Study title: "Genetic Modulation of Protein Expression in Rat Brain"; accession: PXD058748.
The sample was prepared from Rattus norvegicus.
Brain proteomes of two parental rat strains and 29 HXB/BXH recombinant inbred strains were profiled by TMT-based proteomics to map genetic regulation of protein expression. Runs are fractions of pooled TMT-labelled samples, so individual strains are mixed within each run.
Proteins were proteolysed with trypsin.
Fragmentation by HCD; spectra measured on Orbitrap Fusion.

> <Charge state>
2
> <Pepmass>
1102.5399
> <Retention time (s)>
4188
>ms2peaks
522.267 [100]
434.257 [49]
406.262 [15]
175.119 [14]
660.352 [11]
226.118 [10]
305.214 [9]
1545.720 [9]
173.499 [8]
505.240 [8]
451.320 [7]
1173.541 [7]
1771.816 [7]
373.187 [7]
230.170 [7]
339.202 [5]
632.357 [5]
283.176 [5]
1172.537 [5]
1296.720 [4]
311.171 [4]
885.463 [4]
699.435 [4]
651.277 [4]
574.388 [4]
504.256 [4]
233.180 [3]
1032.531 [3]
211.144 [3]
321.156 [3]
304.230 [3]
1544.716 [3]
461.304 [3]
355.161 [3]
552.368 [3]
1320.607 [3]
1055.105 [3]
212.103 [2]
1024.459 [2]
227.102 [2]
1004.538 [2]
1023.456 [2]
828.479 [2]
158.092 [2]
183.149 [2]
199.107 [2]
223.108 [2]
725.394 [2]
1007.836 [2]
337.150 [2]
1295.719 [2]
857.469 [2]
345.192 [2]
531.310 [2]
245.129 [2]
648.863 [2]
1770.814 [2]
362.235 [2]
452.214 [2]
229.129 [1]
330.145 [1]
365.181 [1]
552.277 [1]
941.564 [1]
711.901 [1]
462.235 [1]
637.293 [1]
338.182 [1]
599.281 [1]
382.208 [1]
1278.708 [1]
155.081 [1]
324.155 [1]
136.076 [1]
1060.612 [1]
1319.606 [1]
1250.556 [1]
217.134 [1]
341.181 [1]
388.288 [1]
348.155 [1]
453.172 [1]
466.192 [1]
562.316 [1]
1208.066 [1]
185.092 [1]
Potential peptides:
  [TMTpro]-EPEPQFPFQYDPSYR [99%]
PTMs: a TMTpro tag on the N-terminus
Precursor mass error: +4.8 ppm
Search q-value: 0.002
From protein: G-protein coupled receptor-associated sorting protein 1 (Gprasp1, Q920R4)
Location: 1055-1069
Observed mass: 2203.065 Da
Annotated peaks: 136.076 [Imm-Y] | 158.092 [y1-17] | 175.119 [y1] | 185.092 [int. PS] | 199.107 [int. PE-28] | 217.134 [int. FP-28] | 226.118 [int. PQ] | 227.102 [int. PE] | 245.129 [int. FP] | 305.214 [cleaved tag] | 321.156 [y2-17] | 324.155 [int. PEP] | 330.145 [int. PSY-18] | 337.150 [int. EPQ-18] | 338.182 [y2] | 348.155 [int. PSY] | 355.161 [int. EPQ] | 373.187 [int. PQF] | 406.262 [a1] | 434.257 [b1] | 452.214 [int. PEPQ] | 504.256 [y4-18] | 505.240 [y4-17] | 522.267 [y4] | 531.310 [b2] | 599.281 [int. PEPQF] | 632.357 [a3] | 637.293 [y5] | 651.277 [int. PFQYD] | 660.352 [b3] | 857.469 [a5] | 885.463 [b5] | 1004.538 [a6] | 1032.531 [b6] | 1172.537 [y9] | 1319.606 [y10] | 1544.716 [y12] | 1770.814 [y14]